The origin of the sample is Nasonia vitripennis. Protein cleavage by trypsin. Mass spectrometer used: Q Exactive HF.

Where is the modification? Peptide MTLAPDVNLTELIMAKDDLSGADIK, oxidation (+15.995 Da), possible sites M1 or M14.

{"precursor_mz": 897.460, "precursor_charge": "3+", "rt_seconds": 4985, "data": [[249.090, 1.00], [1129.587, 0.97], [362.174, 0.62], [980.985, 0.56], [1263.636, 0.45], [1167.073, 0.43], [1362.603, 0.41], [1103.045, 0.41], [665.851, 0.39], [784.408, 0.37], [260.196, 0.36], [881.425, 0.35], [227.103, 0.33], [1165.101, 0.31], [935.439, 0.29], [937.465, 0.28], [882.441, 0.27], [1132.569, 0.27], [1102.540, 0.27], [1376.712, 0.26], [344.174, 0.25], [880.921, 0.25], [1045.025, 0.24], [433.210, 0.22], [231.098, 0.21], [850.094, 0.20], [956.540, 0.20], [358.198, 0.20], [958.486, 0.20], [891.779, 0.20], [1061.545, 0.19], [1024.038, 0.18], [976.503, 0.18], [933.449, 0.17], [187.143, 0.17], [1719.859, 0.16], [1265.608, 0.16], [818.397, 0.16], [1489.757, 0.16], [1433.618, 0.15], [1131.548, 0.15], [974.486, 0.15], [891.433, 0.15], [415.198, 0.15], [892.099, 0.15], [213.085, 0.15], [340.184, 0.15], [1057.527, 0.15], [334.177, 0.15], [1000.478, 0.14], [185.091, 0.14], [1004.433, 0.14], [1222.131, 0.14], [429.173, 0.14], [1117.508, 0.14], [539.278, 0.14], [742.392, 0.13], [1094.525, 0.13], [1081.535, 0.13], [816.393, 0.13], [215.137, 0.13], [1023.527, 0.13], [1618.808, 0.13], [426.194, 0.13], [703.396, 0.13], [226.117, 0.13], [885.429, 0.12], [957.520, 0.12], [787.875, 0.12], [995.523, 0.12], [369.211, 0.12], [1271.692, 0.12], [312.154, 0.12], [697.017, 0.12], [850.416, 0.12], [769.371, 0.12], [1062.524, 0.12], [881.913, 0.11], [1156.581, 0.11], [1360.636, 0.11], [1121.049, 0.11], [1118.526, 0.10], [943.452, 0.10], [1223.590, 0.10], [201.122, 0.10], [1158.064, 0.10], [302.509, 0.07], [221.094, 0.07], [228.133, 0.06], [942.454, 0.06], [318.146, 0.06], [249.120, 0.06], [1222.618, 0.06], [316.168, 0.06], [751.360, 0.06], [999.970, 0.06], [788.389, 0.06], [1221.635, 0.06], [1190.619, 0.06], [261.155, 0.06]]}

The observation of b2 at 249.090, b3 at 362.174 and y21^2+ at 1129.587 is consistent with M1 and inconsistent with M14. The modification resides on M1; written in full, M[+15.9949]TLAPDVNLTELIMAKDDLSGADIK.

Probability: 99%
Peak identities: {"b2": 249.090, "y21^2+": 1129.587, "b3": 362.174, "y12": 1263.636, "y2": 260.196, "y22^2+": 1165.101, "y11": 1132.569, "y13": 1376.712, "b4": 433.210, "y3-NH3": 358.198, "prec-NH3^3+": 891.779, "y10": 1061.545, "y19^2+ isotope": 1024.038, "y9": 933.449, "y16": 1719.859, "b4-H2O": 415.198, "a3": 334.177, "b2-CH4SO": 185.091, "y23^2+ isotope": 1222.131, "int(PDVNL)": 539.278, "y19^2+": 1023.527, "y15": 1618.808, "int(PDVN)": 426.194, "y7": 703.396, "b4-CH4SO": 369.211, "int(PDV)": 312.154, "y22-NH3^2+": 1156.581, "y21-NH3^2+": 1121.049, "a2": 221.094, "int(IMA)": 316.168, "y23^2+": 1221.635}